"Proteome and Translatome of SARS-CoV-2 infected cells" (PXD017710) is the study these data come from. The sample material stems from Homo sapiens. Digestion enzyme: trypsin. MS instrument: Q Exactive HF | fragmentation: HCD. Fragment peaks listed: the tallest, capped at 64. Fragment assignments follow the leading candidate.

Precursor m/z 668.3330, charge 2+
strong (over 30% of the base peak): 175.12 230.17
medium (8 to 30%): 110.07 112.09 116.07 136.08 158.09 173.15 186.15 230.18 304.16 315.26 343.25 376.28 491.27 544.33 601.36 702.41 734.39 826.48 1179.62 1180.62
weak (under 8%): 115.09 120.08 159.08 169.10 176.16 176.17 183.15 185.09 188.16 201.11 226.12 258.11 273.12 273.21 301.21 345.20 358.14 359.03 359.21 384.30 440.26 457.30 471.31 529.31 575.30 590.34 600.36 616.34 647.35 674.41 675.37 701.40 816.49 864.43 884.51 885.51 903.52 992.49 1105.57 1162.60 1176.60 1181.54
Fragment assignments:
y1 +R: 175.12
y2 +E: 304.16
b1 +[TMT6plex]-L: 343.25
b2 +N: 457.30
b3 +S: 544.33
b4 +M: 675.37
y1-NH3: 158.09
a1: 315.26
int. PME: 358.14
R-NH3 immonium: 112.09
intact tag: 230.17
Proposed peptide: [TMT6plex]-LNSMPMEER (prob. 0.99)
Error: -0.8 ppm
Intensity explained: 40%
Bonds covered: 6 of 8
Observed mass: 1334.651 Da